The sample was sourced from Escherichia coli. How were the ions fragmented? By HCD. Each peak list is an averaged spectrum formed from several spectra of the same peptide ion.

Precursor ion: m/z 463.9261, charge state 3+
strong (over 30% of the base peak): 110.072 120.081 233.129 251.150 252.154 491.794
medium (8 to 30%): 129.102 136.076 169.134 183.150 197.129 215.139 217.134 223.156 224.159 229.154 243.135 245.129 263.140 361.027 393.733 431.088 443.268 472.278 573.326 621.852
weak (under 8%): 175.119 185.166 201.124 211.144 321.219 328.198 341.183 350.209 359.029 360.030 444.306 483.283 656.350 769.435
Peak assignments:
m/z 491.794: y9++
m/z 120.081: imm(F)
m/z 573.326: y10++
m/z 136.076: imm(Y)
m/z 217.134: a2
m/z 245.129: b2
m/z 169.134: int. PV-CO
m/z 621.852: y11++
m/z 197.129: int. PV
m/z 393.733: y7++
m/z 443.268: y8++
m/z 175.119: y1
m/z 328.198: y9+++
m/z 769.435: y7-NH3
m/z 444.306: y3
m/z 656.350: y6-NH3
m/z 483.283: y9-NH3++
Peptide: FPYPVIGGDRLR
Chance of being right: 99%
Molecular formula: C65H100N18O16; Monoisotopic mass: 1388.7565 Da; Bond coverage: 7 of 11